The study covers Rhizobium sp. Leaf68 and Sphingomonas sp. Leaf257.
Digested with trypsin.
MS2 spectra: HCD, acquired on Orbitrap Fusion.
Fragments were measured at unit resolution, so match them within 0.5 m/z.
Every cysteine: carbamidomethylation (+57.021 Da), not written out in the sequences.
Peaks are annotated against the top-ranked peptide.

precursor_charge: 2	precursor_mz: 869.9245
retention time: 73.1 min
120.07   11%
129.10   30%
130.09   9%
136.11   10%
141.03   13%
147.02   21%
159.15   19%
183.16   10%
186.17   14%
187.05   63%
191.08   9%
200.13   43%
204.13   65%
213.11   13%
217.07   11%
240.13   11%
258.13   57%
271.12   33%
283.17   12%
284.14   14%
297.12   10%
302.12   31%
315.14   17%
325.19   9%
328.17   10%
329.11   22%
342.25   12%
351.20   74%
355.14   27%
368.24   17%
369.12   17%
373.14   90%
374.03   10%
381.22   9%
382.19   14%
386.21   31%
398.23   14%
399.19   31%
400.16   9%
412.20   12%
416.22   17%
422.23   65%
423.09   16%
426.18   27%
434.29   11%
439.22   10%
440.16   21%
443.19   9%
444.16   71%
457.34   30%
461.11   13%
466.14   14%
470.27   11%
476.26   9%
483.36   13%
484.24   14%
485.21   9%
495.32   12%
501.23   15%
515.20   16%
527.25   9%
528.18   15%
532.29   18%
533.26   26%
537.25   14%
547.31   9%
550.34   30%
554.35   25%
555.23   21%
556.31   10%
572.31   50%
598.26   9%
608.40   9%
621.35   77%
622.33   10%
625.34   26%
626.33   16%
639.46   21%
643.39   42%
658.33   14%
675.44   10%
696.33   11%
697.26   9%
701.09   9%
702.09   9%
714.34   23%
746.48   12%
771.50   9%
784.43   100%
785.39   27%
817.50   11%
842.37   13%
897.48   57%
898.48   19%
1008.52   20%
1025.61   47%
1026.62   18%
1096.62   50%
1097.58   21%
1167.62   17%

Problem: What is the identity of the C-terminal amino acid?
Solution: Lysine, symbol K.

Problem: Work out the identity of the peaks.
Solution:
120.07  immonium F
129.10  y1-H2O
136.11  immonium Y
147.02  y1
159.15  a2
186.17  y2-H2O
187.05  b2
204.13  y2
240.13  b3-H2O
258.13  b3
351.20  y3
355.14  b4-H2O
373.14  b4
374.03  b4 isotope
416.22  a5
422.23  y4
423.09  y4 isotope
426.18  b5-H2O
444.16  b5
532.29  y5-H2O
533.26  y5-NH3
550.34  y5
572.31  b6
621.35  y6
622.33  y6 isotope
625.34  b7-H2O
643.39  b7
696.33  b8-H2O
714.34  b8
784.43  y7
785.39  y7 isotope
842.37  b9
897.48  y8
898.48  y8 isotope
1008.52  y9-NH3
1025.61  y9
1026.62  y9 isotope
1096.62  y10
1097.58  y10 isotope
1167.62  y11

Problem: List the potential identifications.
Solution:
  ADADAQAAQIYAQAFGK	secure, 99%

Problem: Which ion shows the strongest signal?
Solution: The peak at m/z 784.43 is y7: the last 7 residues (YAQAFGK), charge 1+.

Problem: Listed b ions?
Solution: b2, b3, b4, b5, b6, b7, b8 and b9.

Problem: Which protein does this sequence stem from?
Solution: Protein HflC (HKX05_10370, A0A7Y7QXI4, Sphingomonas sanguinis), residues 223 to 239; it is shared, with other genes numbering 4.